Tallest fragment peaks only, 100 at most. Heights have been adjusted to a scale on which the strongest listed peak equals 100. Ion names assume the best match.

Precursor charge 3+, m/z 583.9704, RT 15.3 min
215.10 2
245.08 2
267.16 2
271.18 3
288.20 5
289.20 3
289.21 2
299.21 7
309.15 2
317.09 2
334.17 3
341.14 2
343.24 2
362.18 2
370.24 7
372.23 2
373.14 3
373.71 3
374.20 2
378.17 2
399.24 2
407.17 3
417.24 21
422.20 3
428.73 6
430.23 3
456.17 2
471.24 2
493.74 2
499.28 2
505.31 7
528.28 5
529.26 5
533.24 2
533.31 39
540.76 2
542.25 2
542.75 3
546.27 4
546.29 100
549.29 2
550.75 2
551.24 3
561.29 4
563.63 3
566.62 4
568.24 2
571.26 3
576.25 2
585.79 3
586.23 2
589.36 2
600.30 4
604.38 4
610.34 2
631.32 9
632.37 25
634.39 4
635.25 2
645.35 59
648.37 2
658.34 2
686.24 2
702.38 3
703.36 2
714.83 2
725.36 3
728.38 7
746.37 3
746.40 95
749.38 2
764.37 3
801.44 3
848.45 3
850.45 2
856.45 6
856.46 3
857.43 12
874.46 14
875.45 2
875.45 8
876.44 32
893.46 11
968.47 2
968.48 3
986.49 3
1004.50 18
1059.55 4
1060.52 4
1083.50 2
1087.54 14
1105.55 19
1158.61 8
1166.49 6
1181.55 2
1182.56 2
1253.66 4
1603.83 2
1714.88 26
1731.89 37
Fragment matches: 546.29 (y(4)+), 746.40 (y(6)+), 645.35 (y(5)+), 533.31 (b(5)+), 876.44 (b(8)+), 632.37 (b(6)+), 417.24 (y(3)+), 1105.55 (b(10)+), 1004.50 (b(9)+), 874.46 (y(7)+), 1087.54 (b(10)-H2O+), 857.43 (y(7)-NH3+), 875.45 (prec++), 370.24 (b(4)+), 728.38 (y(6)-H2O+), 505.31 (a(5)+), 299.21 (b(3)+), 428.73 (y(7)-H2O++), 856.45 (y(7)-H2O+), 529.26 (y(4)-NH3+), 288.20 (y(2)+), 528.28 (y(4)-H2O+), 600.30 (y(10)-H2O++), 604.38 (a(6)+), 373.14 (internal-DEQ), 848.45 (a(8)+), 986.49 (b(9)-H2O+), 373.71 (y(6)++), 271.18 (y(2)-NH3+), 399.24 (y(3)-H2O+), 374.20 (b(7)++), 658.34 (b(12)-H2O++), 493.74 (y(8)-NH3++), 245.08 (internal-DE), 267.16 (b(5)++), 378.17 (internal-YVD)
Likeliest peptide: KGLAYVDEQTVEEIR
Estimated confidence: 0.99
Runners-up: none
Formula: C76H124N20O27
Matched intensity: 70%
Bond coverage: 11 of 14

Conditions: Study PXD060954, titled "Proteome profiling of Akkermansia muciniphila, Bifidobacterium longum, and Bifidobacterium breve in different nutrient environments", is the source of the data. Organism: Akkermansia muciniphila ATCC BAA-835. Conditions of this sample: strain: ATCC BAA-835; treatment: monoculture; medium: BHI base medium; material: cell pellet; time: 24 h. Digestion protease: trypsin. Spectrometer: timsTOF Pro.